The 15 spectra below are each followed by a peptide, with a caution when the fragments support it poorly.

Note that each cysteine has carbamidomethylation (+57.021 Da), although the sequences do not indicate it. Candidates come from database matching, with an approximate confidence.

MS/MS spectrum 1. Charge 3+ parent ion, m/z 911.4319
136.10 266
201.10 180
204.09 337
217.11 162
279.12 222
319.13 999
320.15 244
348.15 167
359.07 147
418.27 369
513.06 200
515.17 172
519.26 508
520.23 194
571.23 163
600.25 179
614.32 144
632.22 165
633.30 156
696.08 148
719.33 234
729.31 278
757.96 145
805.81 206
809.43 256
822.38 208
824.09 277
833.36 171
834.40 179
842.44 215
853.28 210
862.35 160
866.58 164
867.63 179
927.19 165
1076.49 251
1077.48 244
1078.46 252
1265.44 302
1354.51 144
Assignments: y2+ = 204.09 | y3+ = 319.13 | y4+ = 418.27 | y5+ = 519.26 | y6+ = 632.22 | y7+ = 719.33 | y8+ = 833.36 | y10+ = 1077.48 | b2+ = 279.12 | b4+ = 513.06 | b10++ = 571.23 | b12+ = 1354.51 | y6-H2O+ = 614.32 | b3-H2O+ = 348.15 | y12+ or b23++ = 1265.44 | imm Y = 136.10 | y5+ M+1 = 520.23
Proposed peptide: YDSM(+15.99)LGTLKDVDISTDENSITVN(+0.98)GK
Confidence: high, 98%
Matched intensity: 52%; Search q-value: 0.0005

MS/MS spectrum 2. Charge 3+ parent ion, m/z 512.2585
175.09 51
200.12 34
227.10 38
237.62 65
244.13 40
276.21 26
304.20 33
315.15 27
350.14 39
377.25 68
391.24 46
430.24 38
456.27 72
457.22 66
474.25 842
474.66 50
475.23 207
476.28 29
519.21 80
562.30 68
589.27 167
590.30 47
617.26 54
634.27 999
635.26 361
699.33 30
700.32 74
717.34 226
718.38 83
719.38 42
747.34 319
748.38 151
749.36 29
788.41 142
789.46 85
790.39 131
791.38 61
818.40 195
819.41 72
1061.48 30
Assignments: y1+ = 175.09 | y2+ = 276.21 | y5+ = 617.26 | y10-NH3+ = 1061.48 | b7-NH3+ = 699.33
Proposed peptide: VGNWTGTSDVELTR
Confidence: low, 45%
Runners-up: CLSLIETGEGLWR selected as M+1, very low, 10%; another sequence or form, low, 45%
The fragments do not clearly separate these candidates.

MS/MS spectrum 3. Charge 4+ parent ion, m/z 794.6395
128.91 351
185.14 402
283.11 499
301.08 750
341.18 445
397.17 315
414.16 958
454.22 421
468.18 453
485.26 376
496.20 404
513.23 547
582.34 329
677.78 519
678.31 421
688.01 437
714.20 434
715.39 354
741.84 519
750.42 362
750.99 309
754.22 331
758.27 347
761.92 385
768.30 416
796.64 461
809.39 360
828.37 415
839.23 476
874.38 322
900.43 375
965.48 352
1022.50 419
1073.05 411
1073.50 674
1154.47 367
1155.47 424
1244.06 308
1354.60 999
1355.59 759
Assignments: y3+ = 341.18 | y4+ = 454.22 | y5+ = 582.34 | y7+ = 809.39 | y12+ = 1354.60 | y12++ = 677.78 | y13++ = 741.84 | y16++ = 900.43 | y17++ = 965.48 | y18++ = 1022.50 | y19++ = 1073.50 | y20++ = 1154.47 | b3+ = 301.08 | b4+ = 414.16 | b5+ = 513.23 | b3-H2O+ = 283.11 | b4-NH3+ = 397.17 | b5-NH3+ = 496.20 | y12+ M+1 = 1355.59
Proposed peptide: N(+0.98)GQLVIGANYTDEM(+15.99)GLKPGDEFNIQLGHK
Confidence: fairly high, 85%
Runners-up: NGQ(+0.98)LVIGANYTDEM(+15.99)GLKPGDEFNIQLGHK, very low, 10%
Too few site-determining ions to place the modification firmly.
Matched intensity: 55%; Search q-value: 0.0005

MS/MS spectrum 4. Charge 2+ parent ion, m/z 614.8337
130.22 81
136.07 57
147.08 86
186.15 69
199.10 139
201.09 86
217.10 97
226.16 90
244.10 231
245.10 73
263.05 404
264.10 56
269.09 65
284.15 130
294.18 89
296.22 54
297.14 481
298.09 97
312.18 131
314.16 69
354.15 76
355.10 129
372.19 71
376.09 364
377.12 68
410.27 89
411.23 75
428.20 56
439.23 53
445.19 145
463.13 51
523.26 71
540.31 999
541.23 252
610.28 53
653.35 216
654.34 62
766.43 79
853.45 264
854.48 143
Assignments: y1+ = 147.08 | y2+ = 244.10 | y3+ = 372.19 | y5+ = 540.31 | y6+ = 653.35 | y7+ = 766.43 | y8+ = 853.45 | b2+ = 263.05 | b3+ = 376.09 | b4+ = 463.13 | y2-H2O+ = 226.16 | y3-H2O+ = 354.15 | y3-NH3+ = 355.10 | y5-NH3+ = 523.26 | b4-H2O+ = 445.19 | b3+ M+1 = 377.12 | y5+ M+1 = 541.23 | y6+ M+1 = 654.34 | y8+ M+1 = 854.48
Proposed peptide: M(+15.99)DLSLIPAQPK
Confidence: high, 99%
Matched intensity: 64%; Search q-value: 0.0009

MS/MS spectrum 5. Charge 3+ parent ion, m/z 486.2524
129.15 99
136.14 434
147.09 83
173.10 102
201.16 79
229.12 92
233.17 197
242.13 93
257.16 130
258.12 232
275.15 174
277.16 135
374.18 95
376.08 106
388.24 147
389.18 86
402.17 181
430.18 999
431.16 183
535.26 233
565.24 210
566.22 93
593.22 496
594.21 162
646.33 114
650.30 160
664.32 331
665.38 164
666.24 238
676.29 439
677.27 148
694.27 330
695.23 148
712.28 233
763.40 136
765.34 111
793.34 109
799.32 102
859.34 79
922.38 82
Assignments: y1+ = 147.09 | y2+ = 275.15 | y3+ = 388.24 | y4+ = 535.26 | y5+ = 664.32 | y6+ = 763.40 | b4+ = 430.18 | b5+ = 593.22 | b6+ = 694.27 | b7+ = 793.34 | b8+ = 922.38 | y2-H2O+ = 257.16 | y2-NH3+ = 258.12 | y5-H2O+ = 646.33 | b6-H2O+ = 676.29 | a4+ = 402.17 | a5+ = 565.24 | imm Y = 136.14 | b4+ M+1 = 431.16 | b5+ M+1 = 594.21 | y5+ M+1 = 665.38 | b6-H2O+ M+1 = 677.27 | b6+ M+1 = 695.23
Proposed peptide: RGSEYTVEFLQK
Confidence: high, 99%
Matched intensity: 73%; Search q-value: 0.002

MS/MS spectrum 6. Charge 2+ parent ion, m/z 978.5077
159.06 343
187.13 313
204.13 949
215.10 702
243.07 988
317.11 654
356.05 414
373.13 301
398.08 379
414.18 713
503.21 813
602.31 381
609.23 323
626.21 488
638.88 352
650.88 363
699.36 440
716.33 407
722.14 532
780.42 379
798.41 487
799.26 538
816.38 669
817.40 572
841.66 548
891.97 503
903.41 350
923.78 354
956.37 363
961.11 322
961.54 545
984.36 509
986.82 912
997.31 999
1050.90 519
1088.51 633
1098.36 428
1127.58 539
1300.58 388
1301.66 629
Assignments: y2+ = 204.13 | y3+ = 317.11 | y4+ = 503.21 | y5+ = 602.31 | y8+ = 903.41 | y10+ = 1088.51 | y12+ = 1300.58 | y12++ = 650.88 | b2+ = 243.07 | b3+ = 356.05 | a2+ = 215.10 | imm W = 159.06
Proposed peptide: ELLANDPN(+0.98)GKEATVWIGK
Confidence: medium, 80%
Runners-up: another sequence or form, very low, 20%

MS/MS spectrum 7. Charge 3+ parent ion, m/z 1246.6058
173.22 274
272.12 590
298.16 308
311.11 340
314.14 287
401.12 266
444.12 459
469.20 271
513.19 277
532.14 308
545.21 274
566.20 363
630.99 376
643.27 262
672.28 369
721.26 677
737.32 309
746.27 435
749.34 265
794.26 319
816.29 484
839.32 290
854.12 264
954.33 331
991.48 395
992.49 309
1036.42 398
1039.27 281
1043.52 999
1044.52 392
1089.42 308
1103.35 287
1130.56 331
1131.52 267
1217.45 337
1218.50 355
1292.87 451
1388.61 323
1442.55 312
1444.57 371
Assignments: y2+ = 272.12 | y3+ = 401.12 | y6+ = 746.27 | y9+ = 1043.52 | y10+ = 1130.56 | y11+ = 1217.45 | y13++ = 721.26 | y18++ = 991.48 | y30+++ = 1103.35 | y19-H2O++ = 1039.27 | b3-H2O+ = 311.11 | b5-H2O+ = 469.20 | y9+ M+1 = 1044.52 | y10+ M+1 = 1131.52
Proposed peptide: INTTGSNYLSSDFELNSPEILSHSSPSLPFTEPR selected as M+1
Confidence: low, 60%
Runners-up: another sequence or form, low, 40%

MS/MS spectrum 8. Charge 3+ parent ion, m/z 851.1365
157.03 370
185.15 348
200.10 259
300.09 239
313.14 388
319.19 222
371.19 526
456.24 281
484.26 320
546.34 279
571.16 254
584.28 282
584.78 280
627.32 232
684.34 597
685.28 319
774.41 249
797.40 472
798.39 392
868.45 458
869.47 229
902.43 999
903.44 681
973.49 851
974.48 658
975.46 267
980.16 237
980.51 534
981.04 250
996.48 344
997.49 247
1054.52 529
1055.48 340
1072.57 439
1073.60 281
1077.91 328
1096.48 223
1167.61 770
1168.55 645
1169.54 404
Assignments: y3+ = 319.19 | y5+ = 546.34 | y7+ = 774.41 | y9+ = 902.43 | y10+ = 973.49 | y11+ = 1072.57 | b2+ = 185.15 | b4+ = 371.19 | b5+ = 484.26 | b10+ = 1054.52 | b11+ = 1167.61 | b11++ = 584.28 | y13-H2O++ = 627.32 | a2+ = 157.03 | a5+ = 456.24 | y9+ M+1 = 903.44 | y10+ M+1 = 974.48 | b10+ M+1 = 1055.48 | y11+ M+1 = 1073.60 | b11+ M+1 = 1168.55
Proposed peptide: AIADLPSKEELLAQVAGAIN(+0.98)NIATK
Confidence: medium, 80%
Runners-up: AIADLPSKEELLAQVAGAINN(+0.98)IATK, very low, 5%; another sequence or form, very low, 15%
Too few site-determining ions to place the modification firmly.

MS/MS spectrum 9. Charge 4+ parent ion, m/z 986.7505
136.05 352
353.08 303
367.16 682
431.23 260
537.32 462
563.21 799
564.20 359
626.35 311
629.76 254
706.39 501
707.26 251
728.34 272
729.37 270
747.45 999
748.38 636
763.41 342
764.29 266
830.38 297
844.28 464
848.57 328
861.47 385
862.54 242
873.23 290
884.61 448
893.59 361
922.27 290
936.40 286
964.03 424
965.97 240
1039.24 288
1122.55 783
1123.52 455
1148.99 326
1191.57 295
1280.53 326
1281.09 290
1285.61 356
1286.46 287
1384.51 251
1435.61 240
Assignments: y3+ = 367.16 | y5+ = 537.32 | y7+ = 747.45 | y8+ = 861.47 | y8++ = 431.23 | y21++ = 1148.99 | y23++ = 1280.53 | b7+ = 706.39 | b11+ = 1122.55 | b12+ = 1285.61 | imm Y = 136.05 | b7+ M+1 = 707.26 | y8+ M+1 = 862.54 | b11+ M+1 = 1123.52 | b12+ M+1 = 1286.46
Proposed peptide: LGATLIHISTDYVFDGSQSRPYTETDLTNPLGIYGK selected as M+1
Confidence: fairly high, 90%
Matched intensity: 44%; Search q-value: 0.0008

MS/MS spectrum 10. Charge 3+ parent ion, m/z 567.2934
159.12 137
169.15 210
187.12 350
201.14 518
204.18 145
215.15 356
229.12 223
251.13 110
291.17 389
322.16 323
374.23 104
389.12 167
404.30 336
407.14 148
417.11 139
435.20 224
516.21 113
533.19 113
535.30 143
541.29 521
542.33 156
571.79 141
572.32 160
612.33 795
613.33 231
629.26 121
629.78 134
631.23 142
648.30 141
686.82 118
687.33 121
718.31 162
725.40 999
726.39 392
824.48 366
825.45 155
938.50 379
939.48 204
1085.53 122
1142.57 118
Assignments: y2+ = 204.18 | y3+ = 291.17 | y4+ = 404.30 | y5+ = 541.29 | y6+ = 612.33 | y7+ = 725.40 | y8+ = 824.48 | y9+ = 938.50 | y10+ = 1085.53 | y11+ = 1142.57 | y11++ = 572.32 | y12++ = 629.78 | y13++ = 687.33 | b2+ = 215.15 | a2+ = 187.12 | y5+ M+1 = 542.33 | y6+ M+1 = 613.33 | y7+ M+1 = 726.39 | y8+ M+1 = 825.45 | y9+ M+1 = 939.48
Proposed peptide: VDLDN(+0.98)GFNVLAHISGK
Confidence: fairly high, 85%
Runners-up: VDLDNGFN(+0.98)VLAHISGK, very low, 15%
Too few site-determining ions to place the modification firmly.
Matched intensity: 65%

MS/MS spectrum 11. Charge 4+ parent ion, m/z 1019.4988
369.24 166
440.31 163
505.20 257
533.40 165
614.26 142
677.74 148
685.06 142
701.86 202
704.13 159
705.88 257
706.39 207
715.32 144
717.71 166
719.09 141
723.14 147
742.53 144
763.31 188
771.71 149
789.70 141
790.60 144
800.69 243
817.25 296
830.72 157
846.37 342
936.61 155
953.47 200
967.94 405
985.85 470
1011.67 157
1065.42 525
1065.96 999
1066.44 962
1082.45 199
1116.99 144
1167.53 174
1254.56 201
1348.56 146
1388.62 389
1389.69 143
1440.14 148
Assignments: y4+ = 505.20 | y15++ = 846.37 | y18++ = 967.94 | y20++ = 1065.96 | y28++ = 1440.14 | b9-NH3+ = 953.47
Proposed peptide: QQGVTTLNKEPANTSSSTTPVATAPISTATENQEN(+0.98)SSRR
Confidence: very low, 25%
Runners-up: QQGVTTLNKEPANTSSSTTPVATAPISTATEN(+0.98)QENSSRR, very low, 20%; another sequence or form, low, 55%
Too few site-determining ions to place the modification firmly.

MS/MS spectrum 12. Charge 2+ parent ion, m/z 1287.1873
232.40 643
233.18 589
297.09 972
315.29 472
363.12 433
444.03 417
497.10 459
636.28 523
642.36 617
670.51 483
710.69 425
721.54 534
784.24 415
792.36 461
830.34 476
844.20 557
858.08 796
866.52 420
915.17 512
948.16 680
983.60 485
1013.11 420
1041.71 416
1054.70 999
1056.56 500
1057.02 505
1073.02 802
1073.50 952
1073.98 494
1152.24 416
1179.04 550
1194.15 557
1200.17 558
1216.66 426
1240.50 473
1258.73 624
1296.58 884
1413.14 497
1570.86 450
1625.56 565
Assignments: y2+ = 232.40 | y6+ = 670.51 | y10+ = 1056.56 | y21++ = 1073.50 | b3+ = 315.29
Proposed peptide: VTNLPSIGYTAGDKVEGLSLLPDGR selected as M+1
Confidence: fairly high, 90%
Matched intensity: 14%; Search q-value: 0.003

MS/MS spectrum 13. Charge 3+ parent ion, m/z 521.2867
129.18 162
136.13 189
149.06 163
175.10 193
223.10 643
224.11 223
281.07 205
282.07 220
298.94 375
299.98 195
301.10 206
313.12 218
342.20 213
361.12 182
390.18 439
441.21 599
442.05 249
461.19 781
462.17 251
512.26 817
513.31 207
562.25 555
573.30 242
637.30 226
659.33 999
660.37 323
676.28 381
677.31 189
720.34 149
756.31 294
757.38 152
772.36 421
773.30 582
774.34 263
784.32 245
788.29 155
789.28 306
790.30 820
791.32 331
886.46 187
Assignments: y1+ = 175.10 | y3+ = 390.18 | y4+ = 461.19 | y5+ = 562.25 | y6+ = 676.28 | y7+ = 790.30 | b3++ = 136.13 | b4+ = 342.20 | b5+ = 441.21 | b6+ = 512.26 | b7+ = 659.33 | b8+ = 772.36 | b9+ = 886.46 | y12-H2O++ = 637.30 | y4+ M+1 = 462.17 | b6+ M+1 = 513.31 | b7+ M+1 = 660.37 | y6+ M+1 = 677.31 | y7+ M+1 = 791.32
Proposed peptide: KAAAVAFINNTASQR
Confidence: high, 99%
Matched intensity: 60%; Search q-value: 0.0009

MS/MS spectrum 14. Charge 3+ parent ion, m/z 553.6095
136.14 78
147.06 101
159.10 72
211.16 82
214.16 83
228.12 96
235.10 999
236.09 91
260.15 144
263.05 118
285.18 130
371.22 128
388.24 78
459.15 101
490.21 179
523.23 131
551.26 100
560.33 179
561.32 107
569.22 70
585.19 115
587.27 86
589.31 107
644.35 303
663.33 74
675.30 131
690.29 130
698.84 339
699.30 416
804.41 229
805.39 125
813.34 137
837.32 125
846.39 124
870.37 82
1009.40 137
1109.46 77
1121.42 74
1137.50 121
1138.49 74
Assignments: y1+ = 147.06 | y2+ = 260.15 | y3+ = 388.24 | y4+ = 459.15 | y5+ = 560.33 | y6+ = 675.30 | y8+ = 846.39 | y11++ = 585.19 | y12++ = 663.33 | y13++ = 699.30 | b2+ = 263.05 | b4+ = 490.21 | b5+ = 587.27 | b7+ = 813.34 | b8+ = 870.37 | y3-NH3+ = 371.22 | b5-H2O+ = 569.22 | a2+ = 235.10 | y13-NH3++ or y13-H2O++ = 690.29
Proposed peptide: N(+0.98)FARPPEGNDTAQIK
Confidence: high, 98%
Matched intensity: 56%; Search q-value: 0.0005

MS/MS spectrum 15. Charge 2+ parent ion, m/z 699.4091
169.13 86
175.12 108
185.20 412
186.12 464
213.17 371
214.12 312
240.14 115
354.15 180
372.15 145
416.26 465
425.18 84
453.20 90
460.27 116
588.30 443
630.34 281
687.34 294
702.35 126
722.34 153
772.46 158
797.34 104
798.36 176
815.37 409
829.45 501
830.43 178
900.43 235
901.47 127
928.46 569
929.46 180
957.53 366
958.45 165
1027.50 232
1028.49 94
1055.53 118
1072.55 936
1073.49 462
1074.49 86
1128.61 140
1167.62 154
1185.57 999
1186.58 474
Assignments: y1+ = 175.12 | y4+ = 460.27 | y6+ = 630.34 | y8+ = 772.46 | y9+ = 829.45 | y10+ = 900.43 | y11+ = 957.53 | y12+ = 1072.55 | y13+ = 1185.57 | b2+ = 213.17 | y3-NH3+ = 372.15 | y12-NH3+ = 1055.53 | y13-H2O+ = 1167.62 | a2+ = 185.20 | y9+ M+1 = 830.43 | y10+ M+1 = 901.47 | y11+ M+1 = 958.45 | y12+ M+1 = 1073.49 | y13+ M+1 = 1186.58
Proposed peptide: IVIN(+0.98)GAGAAGIAITR
Confidence: fairly high, 95%
Matched intensity: 57%; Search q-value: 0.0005

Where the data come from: The origin of the sample is Trichodesmium erythraeum IMS101. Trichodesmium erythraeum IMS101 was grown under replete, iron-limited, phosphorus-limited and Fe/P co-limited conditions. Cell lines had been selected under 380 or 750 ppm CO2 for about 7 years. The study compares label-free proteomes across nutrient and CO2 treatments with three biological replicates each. Recorded for this sample: strain: IMS101. Enzyme used for proteolysis: trypsin. Acquisition was done on Orbitrap Fusion. Low-resolution MS/MS; allow 0.5 m/z on fragment masses.